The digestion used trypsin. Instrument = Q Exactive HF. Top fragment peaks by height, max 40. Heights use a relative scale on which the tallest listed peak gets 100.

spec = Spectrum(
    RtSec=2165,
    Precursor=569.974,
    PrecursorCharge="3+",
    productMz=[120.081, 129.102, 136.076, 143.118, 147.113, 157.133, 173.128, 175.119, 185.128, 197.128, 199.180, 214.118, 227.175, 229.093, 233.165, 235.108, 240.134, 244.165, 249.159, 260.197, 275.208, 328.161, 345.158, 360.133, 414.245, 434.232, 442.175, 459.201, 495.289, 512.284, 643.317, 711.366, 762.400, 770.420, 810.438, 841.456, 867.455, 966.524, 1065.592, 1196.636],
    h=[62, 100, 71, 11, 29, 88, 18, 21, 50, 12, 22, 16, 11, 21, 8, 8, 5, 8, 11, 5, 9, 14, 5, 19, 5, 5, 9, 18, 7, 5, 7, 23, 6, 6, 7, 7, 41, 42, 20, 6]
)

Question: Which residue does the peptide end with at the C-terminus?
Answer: Lysine, i.e. K.

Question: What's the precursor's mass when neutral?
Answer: It is 1706.900 Da, since (m/z − 1.00728) × 3 gives that value.

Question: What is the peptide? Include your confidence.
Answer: ALVNNMVVGVSEGYKK
Estimated confidence: confident, 99%
Other possibilities: none in contention

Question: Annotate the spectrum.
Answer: 129.102 (y1-H2O), 136.076 (imm(Y)), 147.113 (y1), 157.133 (a2), 185.128 (b2), 214.118 (int(VN)), 229.093 (int(NN)), 275.208 (y2), 328.161 (int(VNN)), 345.158 (int(NMV)), 360.133 (int(NNM)), 434.232 (y8^2), 459.201 (int(VNNM)), 495.289 (y4), 512.284 (b5), 643.317 (b6), 711.366 (y6), 762.400 (y14^2), 810.438 (y7), 841.456 (b8), 867.455 (y8), 966.524 (y9), 1065.592 (y10), 1196.636 (y11)